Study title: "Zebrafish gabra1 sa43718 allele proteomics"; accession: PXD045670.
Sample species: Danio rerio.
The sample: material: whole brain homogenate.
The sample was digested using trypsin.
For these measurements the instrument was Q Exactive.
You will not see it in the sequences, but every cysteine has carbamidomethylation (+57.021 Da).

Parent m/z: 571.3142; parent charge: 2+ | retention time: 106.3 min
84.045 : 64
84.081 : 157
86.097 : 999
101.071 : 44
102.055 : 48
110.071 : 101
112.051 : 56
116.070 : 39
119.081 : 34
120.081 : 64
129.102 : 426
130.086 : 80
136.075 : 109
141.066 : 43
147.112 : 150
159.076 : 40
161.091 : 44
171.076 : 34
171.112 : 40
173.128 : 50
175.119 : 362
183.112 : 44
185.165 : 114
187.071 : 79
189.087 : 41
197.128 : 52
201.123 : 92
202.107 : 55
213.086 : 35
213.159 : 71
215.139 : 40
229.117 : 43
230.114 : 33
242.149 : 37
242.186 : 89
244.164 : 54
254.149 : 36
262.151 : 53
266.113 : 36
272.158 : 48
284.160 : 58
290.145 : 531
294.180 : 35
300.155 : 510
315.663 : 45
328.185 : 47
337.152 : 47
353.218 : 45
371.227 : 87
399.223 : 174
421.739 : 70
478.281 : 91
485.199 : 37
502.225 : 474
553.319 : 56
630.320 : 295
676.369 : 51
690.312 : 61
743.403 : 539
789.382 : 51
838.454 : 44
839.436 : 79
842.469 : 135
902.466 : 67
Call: ADLVLKPDDR
Conf.: 0.99
Formula: C49H84N14O17; Calculated monoisotopic mass: 1140.6139 Da; Precursor mass error: -0.0 ppm; Share of listed intensity explained: 67%; Cleavages seen: 7 of 9; Source protein: Titin isoform X1 (ttn.2, A0AC58GHF7); Measured neutral mass: 1140.614 Da; Stretches of unproven order: A1-D2, P7-D8
Interpreted peaks:
84.045 : 64 = unassigned
84.081 : 157 = immonium K-NH3
86.097 : 999 = immonium L/I
101.071 : 44 = unassigned
102.055 : 48 = unassigned
110.071 : 101 = unassigned
112.051 : 56 = unassigned
116.070 : 39 = unassigned
119.081 : 34 = unassigned
120.081 : 64 = unassigned
129.102 : 426 = unassigned
130.086 : 80 = unassigned
136.075 : 109 = unassigned
141.066 : 43 = unassigned
147.112 : 150 = unassigned
159.076 : 40 = a2
161.091 : 44 = unassigned
171.076 : 34 = unassigned
171.112 : 40 = unassigned
173.128 : 50 = unassigned
175.119 : 362 = y1
183.112 : 44 = unassigned
185.165 : 114 = LV-CO internal
187.071 : 79 = b2
189.087 : 41 = unassigned
197.128 : 52 = unassigned
201.123 : 92 = DL-CO internal
202.107 : 55 = unassigned
213.086 : 35 = PD internal
213.159 : 71 = LV internal
215.139 : 40 = unassigned
229.117 : 43 = DL internal
230.114 : 33 = unassigned
242.149 : 37 = unassigned
242.186 : 89 = LK internal
244.164 : 54 = unassigned
254.149 : 36 = unassigned
262.151 : 53 = unassigned
266.113 : 36 = unassigned
272.158 : 48 = a3
284.160 : 58 = unassigned
290.145 : 531 = y2
294.180 : 35 = unassigned
300.155 : 510 = b3
315.663 : 45 = y5++
328.185 : 47 = DLV internal
337.152 : 47 = unassigned
353.218 : 45 = unassigned
371.227 : 87 = a4
399.223 : 174 = b4
421.739 : 70 = y7++
478.281 : 91 = y8++
485.199 : 37 = y4-NH3
502.225 : 474 = y4
553.319 : 56 = unassigned
630.320 : 295 = y5
676.369 : 51 = unassigned
690.312 : 61 = unassigned
743.403 : 539 = y6
789.382 : 51 = unassigned
838.454 : 44 = unassigned
839.436 : 79 = unassigned
842.469 : 135 = y7
902.466 : 67 = unassigned